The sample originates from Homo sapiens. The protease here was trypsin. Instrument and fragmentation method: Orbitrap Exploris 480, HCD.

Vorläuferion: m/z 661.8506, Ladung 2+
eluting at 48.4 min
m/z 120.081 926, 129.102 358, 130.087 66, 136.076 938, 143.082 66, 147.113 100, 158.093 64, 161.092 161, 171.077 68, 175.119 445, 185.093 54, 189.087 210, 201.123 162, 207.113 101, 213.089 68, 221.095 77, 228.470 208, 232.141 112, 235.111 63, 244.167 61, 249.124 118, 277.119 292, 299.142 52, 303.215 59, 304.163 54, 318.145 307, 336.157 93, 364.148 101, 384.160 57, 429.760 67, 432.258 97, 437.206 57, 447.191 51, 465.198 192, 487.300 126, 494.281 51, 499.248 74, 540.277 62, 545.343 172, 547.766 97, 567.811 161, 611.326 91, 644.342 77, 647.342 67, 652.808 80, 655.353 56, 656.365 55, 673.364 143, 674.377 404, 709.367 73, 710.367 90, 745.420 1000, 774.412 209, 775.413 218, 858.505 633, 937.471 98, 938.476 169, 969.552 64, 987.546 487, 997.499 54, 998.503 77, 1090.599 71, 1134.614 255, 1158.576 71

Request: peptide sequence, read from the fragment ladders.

Precursor: m/z 661.8506; charge: 2+; neutral mass: 1321.687 Da.

y series (read from the C-terminus; start 19.018, water plus a proton):
y1 175.119: +156.101 = R
y2 304.163: +129.044 = E
y3 432.258: +128.095 = K
y4 545.343: +113.085 = L/I
y5 674.377: +129.034 = E
y6 745.420: +71.043 = A
y7 858.505: +113.085 = L/I
y8 987.546: +129.041 = E
y9 1134.614: +147.068 = F
Last y ion to whole peptide (MH+): 188.08 = tentatively G + M, or S + T, order unknown

In the b series, reading runs from the N-terminus and begins at a proton (1.007):
b2 189.087: +188.080 = tentatively G + M, or S + T, order unknown
b3 336.157: +147.070 = F
b4 465.198: +129.041 = E

Combined: <188.080>FELAELKER. These steps give only the mass of each gap. L is written for L/I.

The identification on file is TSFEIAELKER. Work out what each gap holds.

The gap of 188.080 is TS, calculated 188.080.
The whole peptide comes to 1321.688 Da, against 1321.687 measured.

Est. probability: 0.99
Ion assignments:
imm(F): 120.08
y1-NH3: 158.09
a2: 161.09
b2-H2O: 171.08
y1: 175.12
b2: 189.09
int(FE-CO): 249.12
int(FE): 277.12
y2: 304.16
b3-H2O: 318.15
b3: 336.16
int(SFE): 364.15
y7^2: 429.76
y3: 432.26
a4: 437.21
b4-H2O: 447.19
b4: 465.20
y8^2: 494.28
y4: 545.34
y9^2: 567.81
y10^2: 611.33
y5-H2O: 656.37
y5: 674.38
y6: 745.42
y7: 858.51
y8: 987.55
y9: 1134.61